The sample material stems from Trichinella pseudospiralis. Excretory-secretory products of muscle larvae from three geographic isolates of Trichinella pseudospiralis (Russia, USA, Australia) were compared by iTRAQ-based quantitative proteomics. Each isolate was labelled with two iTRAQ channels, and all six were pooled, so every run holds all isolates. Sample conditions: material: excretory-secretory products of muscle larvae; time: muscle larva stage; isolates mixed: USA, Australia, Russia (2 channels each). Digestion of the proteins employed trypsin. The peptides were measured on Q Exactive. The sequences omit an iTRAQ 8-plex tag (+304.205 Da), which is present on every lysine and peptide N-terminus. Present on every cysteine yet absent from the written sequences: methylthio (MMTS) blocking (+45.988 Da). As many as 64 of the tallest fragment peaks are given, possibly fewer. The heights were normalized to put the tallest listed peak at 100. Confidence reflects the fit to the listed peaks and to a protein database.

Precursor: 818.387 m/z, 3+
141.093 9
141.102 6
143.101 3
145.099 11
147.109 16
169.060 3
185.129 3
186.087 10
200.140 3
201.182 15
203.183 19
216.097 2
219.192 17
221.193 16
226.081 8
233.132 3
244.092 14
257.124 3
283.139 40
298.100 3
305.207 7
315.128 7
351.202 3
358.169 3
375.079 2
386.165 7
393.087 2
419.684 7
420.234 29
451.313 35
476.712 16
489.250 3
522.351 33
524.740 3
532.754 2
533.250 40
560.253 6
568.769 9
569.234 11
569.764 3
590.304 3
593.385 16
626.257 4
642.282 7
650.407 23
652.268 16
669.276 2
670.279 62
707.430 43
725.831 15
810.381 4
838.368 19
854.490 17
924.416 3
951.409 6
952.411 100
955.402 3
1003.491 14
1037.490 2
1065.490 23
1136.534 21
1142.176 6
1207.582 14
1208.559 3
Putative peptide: DCTPANIAANECFGGAAK
Probability correct: 99%
Formula: C88[13C]14H165N27[15N]2O32S4 | Calculated monoisotopic mass: 2452.1469 Da | Backbone bonds with an ion: 15 of 17 | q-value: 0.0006 | Neutral mass: 2452.139 Da | Order not fixed by the main ion series: P4-A5, N10-E11
Fragment assignments: y1 = 451.31, y2 = 522.35, y3 = 593.39, y4 = 650.41, y5 = 707.43, y6 = 854.49, y7 = 1003.49, b1 = 420.23, b2 = 569.23, b3 = 670.28, b5 = 838.37, b6 = 952.41, b7 = 1065.49, b8 = 1136.53, b9 = 1207.58, b3-H2O = 652.27, a3 = 642.28, a6 = 924.42, int. IA = 185.13, int. AN = 186.09, int. NE-CO = 216.10, int. NE-H2O = 226.08, int. NE = 244.09, int. AAN = 257.12, int. PAN = 283.14, int. ANE = 315.13, int. AANE = 386.17, int. NEC = 393.09